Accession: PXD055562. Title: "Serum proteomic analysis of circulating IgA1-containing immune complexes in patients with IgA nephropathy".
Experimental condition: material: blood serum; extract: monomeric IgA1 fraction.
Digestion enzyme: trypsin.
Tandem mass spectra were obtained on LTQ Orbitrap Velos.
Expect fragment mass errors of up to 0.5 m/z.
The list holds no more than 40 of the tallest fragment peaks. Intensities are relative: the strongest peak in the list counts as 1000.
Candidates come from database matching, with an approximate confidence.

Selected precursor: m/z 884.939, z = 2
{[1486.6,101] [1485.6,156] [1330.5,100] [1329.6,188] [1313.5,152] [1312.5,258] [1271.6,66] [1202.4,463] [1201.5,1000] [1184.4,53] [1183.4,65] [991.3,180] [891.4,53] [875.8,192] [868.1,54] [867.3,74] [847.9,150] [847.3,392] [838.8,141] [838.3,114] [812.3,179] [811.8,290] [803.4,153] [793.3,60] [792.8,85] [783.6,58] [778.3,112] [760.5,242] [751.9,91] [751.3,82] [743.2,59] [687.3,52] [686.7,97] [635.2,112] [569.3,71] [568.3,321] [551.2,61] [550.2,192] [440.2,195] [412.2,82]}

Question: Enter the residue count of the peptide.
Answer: The peptide is 17 residues long.

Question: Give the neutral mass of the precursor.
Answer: Applying (m/z − 1.00728) × 2 yields 1767.863 Da.

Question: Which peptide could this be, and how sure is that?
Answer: SPVGVQPILNEHTFCAG - firm, 99%

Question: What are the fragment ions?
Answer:
  412.2 a5
  440.2 b5
  550.2 b6-H2O
  568.3 b6
  569.3 b6 iso1
  635.2 y6
  686.7 b13²⁺
  743.2 y14²⁺
  760.5 b14²⁺ or b8-H2O
  778.3 b8
  792.8 y15²⁺
  811.8 b15²⁺
  847.3 b16²⁺
  875.8 parent-H2O²⁺
  891.4 b9
  991.3 y9
  1183.4 y11-H2O
  1201.5 y11
  1202.4 y11 iso1
  1271.6 b12
  1312.5 y12-NH3
  1313.5 y12-NH3 iso1
  1329.6 y12
  1330.5 y12 iso1
  1485.6 y14
  1486.6 y14 iso1